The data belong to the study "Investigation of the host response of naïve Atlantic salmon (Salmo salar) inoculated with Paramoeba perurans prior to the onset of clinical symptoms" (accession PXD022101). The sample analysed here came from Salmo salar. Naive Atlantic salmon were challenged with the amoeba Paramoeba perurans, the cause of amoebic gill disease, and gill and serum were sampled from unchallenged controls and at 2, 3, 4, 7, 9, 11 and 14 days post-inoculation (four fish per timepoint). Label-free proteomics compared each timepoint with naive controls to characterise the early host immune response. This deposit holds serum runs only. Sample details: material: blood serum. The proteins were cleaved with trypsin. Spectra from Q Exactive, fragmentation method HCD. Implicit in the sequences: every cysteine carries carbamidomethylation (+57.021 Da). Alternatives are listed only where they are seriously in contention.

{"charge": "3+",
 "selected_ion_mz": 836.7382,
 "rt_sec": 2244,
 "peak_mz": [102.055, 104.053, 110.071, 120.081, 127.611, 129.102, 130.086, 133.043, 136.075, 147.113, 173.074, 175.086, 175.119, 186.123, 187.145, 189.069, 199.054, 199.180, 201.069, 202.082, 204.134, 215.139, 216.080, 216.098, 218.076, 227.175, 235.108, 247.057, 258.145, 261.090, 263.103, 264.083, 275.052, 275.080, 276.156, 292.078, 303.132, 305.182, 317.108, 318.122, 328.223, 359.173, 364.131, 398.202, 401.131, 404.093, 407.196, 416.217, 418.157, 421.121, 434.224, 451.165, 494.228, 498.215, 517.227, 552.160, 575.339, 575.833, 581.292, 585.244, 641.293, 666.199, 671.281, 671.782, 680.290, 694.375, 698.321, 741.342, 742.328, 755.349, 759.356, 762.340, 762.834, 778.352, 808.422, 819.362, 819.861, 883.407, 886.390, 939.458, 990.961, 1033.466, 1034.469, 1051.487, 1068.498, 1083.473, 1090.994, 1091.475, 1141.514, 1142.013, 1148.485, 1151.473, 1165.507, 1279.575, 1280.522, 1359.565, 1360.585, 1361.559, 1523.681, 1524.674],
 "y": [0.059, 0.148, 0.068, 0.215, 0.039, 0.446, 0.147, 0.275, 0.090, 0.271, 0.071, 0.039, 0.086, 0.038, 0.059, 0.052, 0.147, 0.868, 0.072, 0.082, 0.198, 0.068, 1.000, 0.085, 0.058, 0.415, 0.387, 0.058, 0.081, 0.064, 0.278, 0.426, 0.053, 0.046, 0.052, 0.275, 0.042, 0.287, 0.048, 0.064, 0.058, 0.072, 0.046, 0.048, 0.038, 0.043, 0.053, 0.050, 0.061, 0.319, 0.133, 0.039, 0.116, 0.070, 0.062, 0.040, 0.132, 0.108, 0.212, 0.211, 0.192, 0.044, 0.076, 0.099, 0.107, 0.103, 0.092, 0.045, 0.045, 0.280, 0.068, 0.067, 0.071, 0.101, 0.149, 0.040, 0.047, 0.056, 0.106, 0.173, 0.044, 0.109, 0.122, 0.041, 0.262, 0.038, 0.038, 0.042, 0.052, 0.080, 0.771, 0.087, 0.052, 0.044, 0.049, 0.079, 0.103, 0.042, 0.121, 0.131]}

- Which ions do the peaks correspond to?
  147.113	y1 +K
276.156	y2 +E
407.196	y3 +M
494.228	y4 +S
641.293	y5 +F
778.352	y6 +H
1165.507	y9 +CNL
1523.681	y12 +PFN
762.340	y12 2+
819.362	y13 2+ +N
883.407	y14 2+ +K
1090.994	y18 2+
1141.514	y19 2+ +T
227.175	b2 +IL
328.223	b3 +T
129.102	y1-H2O
130.086	y1-NH3
258.145	y2-H2O
1148.485	y9-NH3
199.180	a2
303.132	int(TNS)
317.108	int(NSD)
359.173	int(NPF)
416.217	int(LTNS)
418.157	int(TNSD)
102.055	imm(E)
104.053	imm(M)
110.071	imm(H)
120.081	imm(F)
133.043	imm(C(cam))
762.834	y12 2+ isotope
819.861	y13 2+ isotope
1142.013	y19 2+ isotope
1524.674	y12 isotope

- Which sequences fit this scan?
  1. ILTNSDVKNPFNCNLHFSMEK (confidence 0.99)

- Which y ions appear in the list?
  y1, y2, y3, y4, y5, y6, y9, y12, y13, y14, y18 and y19.